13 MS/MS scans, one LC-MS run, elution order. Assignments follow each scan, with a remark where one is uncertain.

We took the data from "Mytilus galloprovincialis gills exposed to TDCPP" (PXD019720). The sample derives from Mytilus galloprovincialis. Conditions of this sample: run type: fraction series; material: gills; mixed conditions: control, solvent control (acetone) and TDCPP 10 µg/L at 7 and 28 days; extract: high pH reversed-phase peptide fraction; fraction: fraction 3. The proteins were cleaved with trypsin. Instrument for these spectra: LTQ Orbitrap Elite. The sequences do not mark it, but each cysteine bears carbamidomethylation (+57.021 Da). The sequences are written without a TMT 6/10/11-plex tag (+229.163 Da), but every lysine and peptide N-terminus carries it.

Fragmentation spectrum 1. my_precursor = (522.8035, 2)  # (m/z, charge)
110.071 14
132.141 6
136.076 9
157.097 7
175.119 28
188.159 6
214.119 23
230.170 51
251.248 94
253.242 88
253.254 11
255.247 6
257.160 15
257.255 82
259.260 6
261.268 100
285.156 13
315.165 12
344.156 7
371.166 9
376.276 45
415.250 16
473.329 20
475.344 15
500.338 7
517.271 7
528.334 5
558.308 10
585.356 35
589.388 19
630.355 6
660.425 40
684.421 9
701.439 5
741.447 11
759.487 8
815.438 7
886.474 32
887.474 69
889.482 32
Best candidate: GQIGVGER
Probability correct: 90%
Chemical formula: C41[13C]4H78N13[15N]O14; From protein: Polypeptide N-acetylgalactosaminyltransferase (MGAL_10B046217, A0A8B6DJV6); Position in protein: 536-543
Peaks accounted for:
cleaved tag: 230.17
b4: 585.36
y1: 175.12
b2: 415.25
b6: 741.45
b5: 684.42
y3-17: 344.16
a3: 500.34
y5: 517.27
y6: 630.36
b3: 528.33

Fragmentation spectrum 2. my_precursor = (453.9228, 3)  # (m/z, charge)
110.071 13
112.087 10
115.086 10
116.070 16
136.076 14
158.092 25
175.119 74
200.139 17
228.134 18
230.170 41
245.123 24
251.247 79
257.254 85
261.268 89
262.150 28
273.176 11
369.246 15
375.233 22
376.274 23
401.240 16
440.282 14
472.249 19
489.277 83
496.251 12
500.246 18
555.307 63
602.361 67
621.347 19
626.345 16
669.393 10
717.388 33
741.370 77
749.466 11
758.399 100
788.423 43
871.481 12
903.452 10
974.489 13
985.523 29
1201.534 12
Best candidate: RADADINLSR
Probability correct: 99%
Chemical formula: C53[13C]4H99N18[15N]O19; From protein: Formin-binding protein 1 (MGAL_10B045185, A0A8B6GB63); Position in protein: 169-178
Peaks accounted for:
b5: 758.40
y4: 489.28
b5-17: 741.37
y1: 175.12
y5: 602.36
b3-17: 555.31
y7: 788.42
cleaved tag: 230.17
y6: 717.39
b7: 985.52
y2: 262.15
y1-17: 158.09
y2-17: 245.12
y3: 375.23
y4-17: 472.25
IN internal: 228.13
IN-28 internal: 200.14
b4-17: 626.35
b2-17: 440.28
y9: 974.49
b6: 871.48
R-17 immonium: 112.09
y8: 903.45

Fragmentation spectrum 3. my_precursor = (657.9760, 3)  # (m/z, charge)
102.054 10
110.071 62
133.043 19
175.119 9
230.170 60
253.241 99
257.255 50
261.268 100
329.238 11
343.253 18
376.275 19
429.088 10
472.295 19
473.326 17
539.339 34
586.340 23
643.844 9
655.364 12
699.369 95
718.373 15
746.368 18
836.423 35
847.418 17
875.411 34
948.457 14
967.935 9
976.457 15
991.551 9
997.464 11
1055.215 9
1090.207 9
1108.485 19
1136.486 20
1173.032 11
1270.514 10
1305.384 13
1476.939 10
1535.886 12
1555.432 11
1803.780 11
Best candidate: IENCETCHCYK
Probability correct: 99%
Chemical formula: C76[13C]8H132N20[15N]2O26S3; From protein: Uncharacterized protein (MGAL_10B039496, A0A8B6FZX4); Position in protein: 44-54
Peaks accounted for:
y3: 699.37
H immonium: 110.07
cleaved tag: 230.17
y4: 836.42
b5: 875.41
y2: 539.34
b3: 586.34
b7: 1136.49
y1: 376.28
C(cam) immonium: 133.04
b2: 472.30
b4: 746.37
b1: 343.25
a5: 847.42
b6: 976.46
a4: 718.37
a6: 948.46
E immonium: 102.05

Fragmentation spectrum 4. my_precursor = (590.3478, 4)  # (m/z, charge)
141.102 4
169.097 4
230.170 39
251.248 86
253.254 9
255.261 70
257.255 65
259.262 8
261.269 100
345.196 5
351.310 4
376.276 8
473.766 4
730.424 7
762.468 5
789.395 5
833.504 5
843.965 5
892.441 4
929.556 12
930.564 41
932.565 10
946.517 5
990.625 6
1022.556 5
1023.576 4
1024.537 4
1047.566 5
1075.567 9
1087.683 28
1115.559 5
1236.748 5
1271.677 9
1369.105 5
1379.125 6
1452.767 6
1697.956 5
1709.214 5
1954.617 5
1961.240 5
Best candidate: DKEDEPVPAEGKK
Probability correct: 90%
Chemical formula: C93[13C]16H180N20[15N]4O32; From protein: Myosin heavy chain 6/7 (MGAL_10B051510, A0A8B6GIC2); Position in protein: 205-217
Peaks accounted for:
cleaved tag: 230.17
y6: 1087.68
b5: 1075.57
b7: 1271.68
y1: 376.28
y5: 990.63
b4: 946.52
b1: 345.20
a5: 1047.57
b4(2+): 473.77

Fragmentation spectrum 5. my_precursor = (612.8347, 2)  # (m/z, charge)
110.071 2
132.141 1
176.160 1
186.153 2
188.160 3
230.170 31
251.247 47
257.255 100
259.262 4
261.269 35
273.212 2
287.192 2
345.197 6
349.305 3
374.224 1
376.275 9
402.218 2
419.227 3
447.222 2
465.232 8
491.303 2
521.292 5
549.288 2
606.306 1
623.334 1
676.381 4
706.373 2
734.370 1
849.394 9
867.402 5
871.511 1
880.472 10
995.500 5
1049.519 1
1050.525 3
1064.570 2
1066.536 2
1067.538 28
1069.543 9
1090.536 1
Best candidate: DGFGQDK
Probability correct: 90%
Chemical formula: C48[13C]8H87N11[15N]2O17; From protein: Uncharacterized protein (MGAL_10B004155, A0A8B6H9Y8); Position in protein: 42-48
Peaks accounted for:
cleaved tag: 230.17
y6: 880.47
y1: 376.28
b6: 849.39
b1: 345.20
a3: 521.29
y4: 676.38
y2: 491.30
b3: 549.29
b2: 402.22
a5: 706.37
b5: 734.37
b4: 606.31
a2: 374.22

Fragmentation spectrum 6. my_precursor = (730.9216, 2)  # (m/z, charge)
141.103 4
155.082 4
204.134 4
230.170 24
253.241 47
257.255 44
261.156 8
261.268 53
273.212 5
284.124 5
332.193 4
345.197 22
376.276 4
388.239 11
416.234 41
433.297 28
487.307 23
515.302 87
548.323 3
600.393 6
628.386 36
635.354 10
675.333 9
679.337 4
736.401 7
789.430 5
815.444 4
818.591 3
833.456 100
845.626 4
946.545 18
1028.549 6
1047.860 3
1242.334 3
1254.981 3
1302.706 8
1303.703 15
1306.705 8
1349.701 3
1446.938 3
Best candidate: DAVIPTSDGK
Probability correct: 99%
Chemical formula: C58[13C]8H111N13[15N]2O21; From protein: Transglutaminase-like domain-containing protein (MGAL_10B086807, A0A8B6H439); Position in protein: 385-394
Peaks accounted for:
y6: 833.46
b3: 515.30
b2: 416.23
b4: 628.39
y2: 433.30
cleaved tag: 230.17
a3: 487.31
b1: 345.20
y7: 946.55
a2: 388.24
y4: 635.35
y5: 736.40
b8: 1028.55
a4: 600.39
y1: 376.28
y6-18: 815.44
y3: 548.32

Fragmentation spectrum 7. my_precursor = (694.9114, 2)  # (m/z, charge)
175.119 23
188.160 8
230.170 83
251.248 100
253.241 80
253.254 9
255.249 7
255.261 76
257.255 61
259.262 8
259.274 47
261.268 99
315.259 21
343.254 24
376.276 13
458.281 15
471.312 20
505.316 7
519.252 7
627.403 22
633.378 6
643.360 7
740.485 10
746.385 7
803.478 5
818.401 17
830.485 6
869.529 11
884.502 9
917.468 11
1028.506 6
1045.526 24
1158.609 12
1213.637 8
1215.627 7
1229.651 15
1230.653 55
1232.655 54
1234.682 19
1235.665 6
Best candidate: LDQGLQEK
Probability correct: 90%
Chemical formula: C55[13C]8H107N13[15N]2O19; From protein: Uncharacterized protein (MGAL_10B027623, A0A8B6EJH0); Position in protein: 346-353
Peaks accounted for:
cleaved tag: 230.17
b1: 343.25
a1: 315.26
b2: 458.28
y1: 376.28
b6: 884.50
b4: 643.36
y2: 505.32
y3: 633.38
y5: 803.48

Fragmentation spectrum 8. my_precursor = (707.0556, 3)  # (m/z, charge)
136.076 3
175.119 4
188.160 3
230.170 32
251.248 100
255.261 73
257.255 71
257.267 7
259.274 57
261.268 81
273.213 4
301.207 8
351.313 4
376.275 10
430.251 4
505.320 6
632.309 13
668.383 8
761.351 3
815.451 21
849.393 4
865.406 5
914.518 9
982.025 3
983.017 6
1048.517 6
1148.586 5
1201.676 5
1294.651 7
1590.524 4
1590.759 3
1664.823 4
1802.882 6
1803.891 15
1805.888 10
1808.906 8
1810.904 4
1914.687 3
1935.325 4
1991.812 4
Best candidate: AESDESKVFYEK
Probability correct: 90%
Chemical formula: C87[13C]12H154N17[15N]3O30; From protein: 14-3-3 protein gamma/eta (MGAL_10B084759, A0A8B6CDR3); Position in protein: 114-125
Peaks accounted for:
cleaved tag: 230.17
y4: 815.45
b4: 632.31
y1: 376.28
y5: 914.52
y3: 668.38
b1: 301.21
y2: 505.32
a1: 273.21
b2: 430.25
Y immonium: 136.08
b5: 761.35

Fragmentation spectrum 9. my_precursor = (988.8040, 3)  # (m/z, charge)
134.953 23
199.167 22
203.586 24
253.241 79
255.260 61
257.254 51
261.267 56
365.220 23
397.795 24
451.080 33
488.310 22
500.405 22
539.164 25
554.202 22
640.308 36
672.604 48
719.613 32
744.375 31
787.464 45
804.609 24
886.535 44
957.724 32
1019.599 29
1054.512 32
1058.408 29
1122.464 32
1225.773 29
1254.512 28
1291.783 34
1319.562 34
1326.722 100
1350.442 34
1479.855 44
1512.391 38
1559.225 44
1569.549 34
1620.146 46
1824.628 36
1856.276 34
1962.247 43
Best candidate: SDCRDGSDELNCPSQQVTISITPR
Probability correct: 60%
Also possible: anything else (confidence 40%)
Peaks accounted for:
y12: 1326.72
y7: 787.46
y8: 886.54
b8: 1122.46

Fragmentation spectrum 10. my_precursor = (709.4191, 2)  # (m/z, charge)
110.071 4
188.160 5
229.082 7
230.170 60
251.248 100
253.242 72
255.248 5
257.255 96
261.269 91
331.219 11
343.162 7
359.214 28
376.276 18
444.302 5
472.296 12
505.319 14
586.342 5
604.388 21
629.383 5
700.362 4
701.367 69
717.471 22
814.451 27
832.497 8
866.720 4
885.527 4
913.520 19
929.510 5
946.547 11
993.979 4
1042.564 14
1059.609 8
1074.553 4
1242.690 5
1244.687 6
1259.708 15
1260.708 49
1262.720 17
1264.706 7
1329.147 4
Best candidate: EINDLVEK
Probability correct: 99%
Chemical formula: C57[13C]8H110N12[15N]2O20; From protein: Heat shock 70kDa protein 4 (MGAL_10B001456, A0A8B6HQH7); Position in protein: 602-609
Peaks accounted for:
b4: 701.37
cleaved tag: 230.17
b1: 359.21
b5: 814.45
y4: 717.47
y3: 604.39
b6: 913.52
y1: 376.28
y2: 505.32
b7: 1042.56
b2: 472.30
y6: 946.55
a1: 331.22
y5: 832.50
IND internal: 343.16
a2: 444.30
y6-17: 929.51
b3: 586.34
a6: 885.53

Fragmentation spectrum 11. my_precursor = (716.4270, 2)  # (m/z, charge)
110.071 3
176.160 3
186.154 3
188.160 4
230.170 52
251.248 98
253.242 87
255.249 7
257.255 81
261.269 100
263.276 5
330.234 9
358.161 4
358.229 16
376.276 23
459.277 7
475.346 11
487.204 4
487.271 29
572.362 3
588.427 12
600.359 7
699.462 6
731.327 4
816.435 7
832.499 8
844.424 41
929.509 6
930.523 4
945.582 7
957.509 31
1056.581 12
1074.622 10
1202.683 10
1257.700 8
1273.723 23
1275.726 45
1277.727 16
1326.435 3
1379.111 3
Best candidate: QEIDELVK
Probability correct: 99%
Chemical formula: C58[13C]8H112N12[15N]2O20; From protein: Coiled-coil domain-containing protein 170 (MGAL_10B083858, A0A8B6BSQ3); Position in protein: 683-690
Peaks accounted for:
cleaved tag: 230.17
b5: 844.42
b6: 957.51
b2: 487.27
y1: 376.28
b1: 358.23
b7: 1056.58
y3: 588.43
y2: 475.35
y7: 1074.62
a1: 330.23
y5: 832.50
b3: 600.36
a5: 816.44
a2: 459.28
y6: 945.58
a6: 929.51
y4-18: 699.46
EID internal: 358.16
EIDE internal: 487.20
a3: 572.36

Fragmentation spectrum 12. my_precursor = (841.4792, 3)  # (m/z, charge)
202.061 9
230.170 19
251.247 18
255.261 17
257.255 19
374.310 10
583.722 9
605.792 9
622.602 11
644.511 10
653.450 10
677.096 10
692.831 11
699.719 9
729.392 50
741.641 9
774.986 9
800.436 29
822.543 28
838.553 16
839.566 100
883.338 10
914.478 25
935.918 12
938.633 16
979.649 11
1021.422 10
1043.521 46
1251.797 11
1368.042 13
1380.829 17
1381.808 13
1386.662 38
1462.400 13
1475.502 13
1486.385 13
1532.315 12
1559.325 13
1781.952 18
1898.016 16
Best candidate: LAAEDANEVEDVVVPPLKR
Probability correct: 99%
Chemical formula: C106[13C]8H190N26[15N]2O35; From protein: Myosin VI (MGAL_10B023042, A0A8B6H0Z6); Position in protein: 1028-1046
Peaks accounted for:
y5: 839.57
b5: 729.39
b8: 1043.52
b11: 1386.66
b6: 800.44
y5-17: 822.54
b7: 914.48
cleaved tag: 230.17
y10: 1380.83
y6: 938.63
y9: 1251.80

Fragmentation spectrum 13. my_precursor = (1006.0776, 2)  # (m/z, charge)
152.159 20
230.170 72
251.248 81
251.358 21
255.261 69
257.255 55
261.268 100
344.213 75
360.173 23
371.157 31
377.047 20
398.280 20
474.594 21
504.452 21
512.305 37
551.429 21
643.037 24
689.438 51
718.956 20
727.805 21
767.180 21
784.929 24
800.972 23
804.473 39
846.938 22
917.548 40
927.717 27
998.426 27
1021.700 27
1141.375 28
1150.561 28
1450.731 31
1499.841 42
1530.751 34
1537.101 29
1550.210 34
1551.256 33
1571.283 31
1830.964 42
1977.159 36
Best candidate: NPAPTGDVLLDEALK
Probability correct: 90%
Chemical formula: C84[13C]8H153N19[15N]2O28; From protein: Golgi phosphoprotein 3 (MGAL_10B050106, A0A8B6F603); Position in protein: 112-126
Peaks accounted for:
b1: 344.21
cleaved tag: 230.17
y4: 689.44
y12: 1499.84
y6: 917.55
y5: 804.47
b3: 512.31
PTGD internal: 371.16